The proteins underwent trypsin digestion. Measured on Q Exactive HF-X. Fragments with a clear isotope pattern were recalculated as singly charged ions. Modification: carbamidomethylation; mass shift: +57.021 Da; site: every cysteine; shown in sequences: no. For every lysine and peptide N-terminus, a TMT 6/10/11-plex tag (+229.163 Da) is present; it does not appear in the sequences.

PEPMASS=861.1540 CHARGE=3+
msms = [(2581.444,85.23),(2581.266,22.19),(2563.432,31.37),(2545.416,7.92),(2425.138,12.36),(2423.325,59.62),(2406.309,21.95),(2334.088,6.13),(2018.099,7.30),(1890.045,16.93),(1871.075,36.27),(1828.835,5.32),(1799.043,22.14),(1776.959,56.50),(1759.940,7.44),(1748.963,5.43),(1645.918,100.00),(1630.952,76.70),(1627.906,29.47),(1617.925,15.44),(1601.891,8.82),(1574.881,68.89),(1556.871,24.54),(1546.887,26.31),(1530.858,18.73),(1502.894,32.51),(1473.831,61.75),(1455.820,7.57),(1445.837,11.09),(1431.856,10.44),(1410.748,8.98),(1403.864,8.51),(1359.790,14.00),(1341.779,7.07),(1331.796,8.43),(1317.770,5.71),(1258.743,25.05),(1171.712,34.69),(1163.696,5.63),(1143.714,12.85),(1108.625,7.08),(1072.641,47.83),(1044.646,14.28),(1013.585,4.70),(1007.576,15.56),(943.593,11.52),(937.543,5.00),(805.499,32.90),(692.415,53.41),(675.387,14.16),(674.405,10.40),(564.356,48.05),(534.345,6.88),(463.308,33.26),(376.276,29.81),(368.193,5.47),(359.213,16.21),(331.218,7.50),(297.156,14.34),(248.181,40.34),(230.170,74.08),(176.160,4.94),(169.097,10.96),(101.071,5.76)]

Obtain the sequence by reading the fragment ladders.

The 3+ precursor at m/z 861.1540 corresponds to a neutral mass of 2580.440 Da.

y series, read from the C-terminus, beginning at water plus a proton (19.018):
y1 376.276: +357.258 = K(+229.16)
y2 463.308: +87.032 = S
y3 564.356: +101.048 = T
y4 692.415: +128.059 = Q
y5 805.499: +113.084 = L/I
y7 1007.576: +202.077 = a gap (could be A + M, or D + S, or T + T, in either order)
y8 1108.625: +101.049 = T
y ion 1410.748: +302.123 = unidentified residues
Subtracting the last y ion from MH+: 1170.70 = unidentified residues

b series, N-terminal residue first, counted from a proton (1.007):
b1 359.213: +358.206 = E with the terminal +229.16
b ion 943.593: +584.380 = unidentified residues
b ion 1072.641: +129.048 = E
b ion 1171.712: +99.071 = V
b ion 1258.743: +87.031 = S
b ion 1359.790: +101.047 = T
b ion 1473.831: +114.041 = N
b ion 1574.881: +101.050 = T
b ion 1645.918: +71.037 = A
b ion 1776.959: +131.041 = M
b ion 1890.045: +113.086 = L/I
b ion 2018.099: +128.054 = Q
MH+ less water exceeds the last b ion by 545.34, corresponding to unidentified residues

Putting the steps together: E[gap 584.380]EVSTNTAMLQTSK. This is not a full sequence. Any L could be I.

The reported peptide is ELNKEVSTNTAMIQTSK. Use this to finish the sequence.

LNK[+229.1629] accounts for the 584.380 gap (calc. 584.385).
Its calculated mass is 2580.440 Da, and the precursor gives 2580.440.

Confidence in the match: confident
Explained peaks: {"Imm-Q": 101.071, "tag ion": 230.170, "a1": 331.218, "b1": 359.213, "y1": 376.276, "y2": 463.308, "y3": 564.356, "y4-H2O": 674.405, "y4-NH3": 675.387, "y4": 692.415, "y5": 805.499, "b4": 943.593, "y7": 1007.576, "a5": 1044.646, "b5": 1072.641, "y8": 1108.625, "a6": 1143.714, "b6": 1171.712, "b7": 1258.743, "a8": 1331.796, "b8-H2O": 1341.779, "b8": 1359.790, "y11": 1410.748, "a9": 1445.837, "b9-H2O": 1455.820, "b9": 1473.831, "a10": 1546.887, "b10-H2O": 1556.871, "b10": 1574.881, "a11": 1617.925, "b11-H2O": 1627.906, "b11": 1645.918, "a12": 1748.963, "b12-NH3": 1759.940, "b12": 1776.959, "b13": 1890.045, "b14": 2018.099, "prec": 2581.444}